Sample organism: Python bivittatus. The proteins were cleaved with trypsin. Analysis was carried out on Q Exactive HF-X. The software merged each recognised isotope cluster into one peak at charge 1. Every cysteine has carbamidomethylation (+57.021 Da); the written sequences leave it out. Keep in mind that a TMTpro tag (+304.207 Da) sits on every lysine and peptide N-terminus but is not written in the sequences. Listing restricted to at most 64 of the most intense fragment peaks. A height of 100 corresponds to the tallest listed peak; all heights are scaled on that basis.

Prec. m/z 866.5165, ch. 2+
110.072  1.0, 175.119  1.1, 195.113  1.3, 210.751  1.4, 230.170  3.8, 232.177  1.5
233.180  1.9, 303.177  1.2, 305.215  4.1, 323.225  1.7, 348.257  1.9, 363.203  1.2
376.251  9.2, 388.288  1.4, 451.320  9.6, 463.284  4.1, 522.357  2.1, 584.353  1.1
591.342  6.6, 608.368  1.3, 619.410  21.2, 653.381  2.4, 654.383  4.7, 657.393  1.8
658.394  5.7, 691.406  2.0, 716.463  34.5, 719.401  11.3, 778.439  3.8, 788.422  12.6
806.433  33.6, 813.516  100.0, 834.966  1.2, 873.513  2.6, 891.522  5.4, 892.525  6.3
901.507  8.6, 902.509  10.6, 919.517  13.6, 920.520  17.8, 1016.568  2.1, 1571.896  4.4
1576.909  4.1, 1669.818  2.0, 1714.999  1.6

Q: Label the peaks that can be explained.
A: 451.320 is y1 +K, 522.357 is y2 +A, 619.410 is y3 +P, 716.463 is y4 +P, 813.516 is y5 +P, 376.251 is b1 +A, 463.284 is b2 +S, 591.342 is b3 +Q, 719.401 is b4 +Q, 806.433 is b5 +S, 919.517 is b6 +I, 1016.568 is b7 +P, 788.422 is b5-H2O, 901.507 is b6-H2O, 348.257 is a1, 691.406 is a4, 778.439 is a5, 891.522 is a6, 195.113 is int. PP, 363.203 is int. PPPA, 305.215 is whole tag

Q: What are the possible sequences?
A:
1. ASQQSIPPPAK (high, 99%)

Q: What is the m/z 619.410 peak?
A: The peak at m/z 619.410 is the ion y3, which here means the last 3 residues (PAK), charge 1+.

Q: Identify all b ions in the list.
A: b1, b2, b3, b4, b5, b6 and b7.